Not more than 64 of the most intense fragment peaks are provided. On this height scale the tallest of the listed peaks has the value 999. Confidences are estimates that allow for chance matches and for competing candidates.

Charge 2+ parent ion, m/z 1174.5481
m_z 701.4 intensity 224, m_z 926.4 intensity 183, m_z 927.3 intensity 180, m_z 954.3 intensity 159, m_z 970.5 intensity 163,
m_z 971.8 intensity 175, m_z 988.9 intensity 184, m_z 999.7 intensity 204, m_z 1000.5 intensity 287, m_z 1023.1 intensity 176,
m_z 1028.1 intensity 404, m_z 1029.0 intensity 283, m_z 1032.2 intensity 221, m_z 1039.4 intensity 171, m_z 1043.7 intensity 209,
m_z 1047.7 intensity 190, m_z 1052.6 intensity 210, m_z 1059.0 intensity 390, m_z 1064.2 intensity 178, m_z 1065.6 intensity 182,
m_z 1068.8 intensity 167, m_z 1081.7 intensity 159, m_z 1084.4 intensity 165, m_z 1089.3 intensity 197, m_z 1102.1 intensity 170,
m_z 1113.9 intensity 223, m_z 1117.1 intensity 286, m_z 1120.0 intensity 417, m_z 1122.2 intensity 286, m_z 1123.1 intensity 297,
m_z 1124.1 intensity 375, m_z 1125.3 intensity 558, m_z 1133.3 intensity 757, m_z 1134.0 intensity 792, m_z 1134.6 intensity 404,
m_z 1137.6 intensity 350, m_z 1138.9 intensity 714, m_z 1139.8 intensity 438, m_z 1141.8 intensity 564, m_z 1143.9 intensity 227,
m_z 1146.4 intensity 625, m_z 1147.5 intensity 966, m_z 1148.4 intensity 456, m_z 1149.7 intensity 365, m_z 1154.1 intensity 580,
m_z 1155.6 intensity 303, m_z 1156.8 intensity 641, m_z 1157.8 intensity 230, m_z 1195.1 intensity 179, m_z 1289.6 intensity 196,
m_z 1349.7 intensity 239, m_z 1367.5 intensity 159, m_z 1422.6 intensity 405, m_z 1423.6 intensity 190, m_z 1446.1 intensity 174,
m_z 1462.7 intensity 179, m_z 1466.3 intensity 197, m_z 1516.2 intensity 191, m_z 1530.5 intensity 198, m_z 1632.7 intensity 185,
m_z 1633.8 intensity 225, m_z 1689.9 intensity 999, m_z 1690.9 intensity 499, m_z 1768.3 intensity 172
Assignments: 701.4 y5, 1000.5 y7 +WI, 1422.6 y11, 1632.7 y13 +PI, 1689.9 y14 +G, 926.4 b10, 1084.4 b12 +TG, 1423.6 y11 isotope, 1633.8 y13 isotope, 1690.9 y14 isotope
Best match: GSDGNDIGPITGTYWIYMYPK (prob. 90%)
Modified residues: none
Monoisotopic mass: 2347.0831 Da
Explained intensity: 16%
Measured neutral mass: 2347.082 Da

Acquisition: enzyme=trypsin. Fragmentation type: CID. Expect fragment mass errors of up to 0.5 m/z.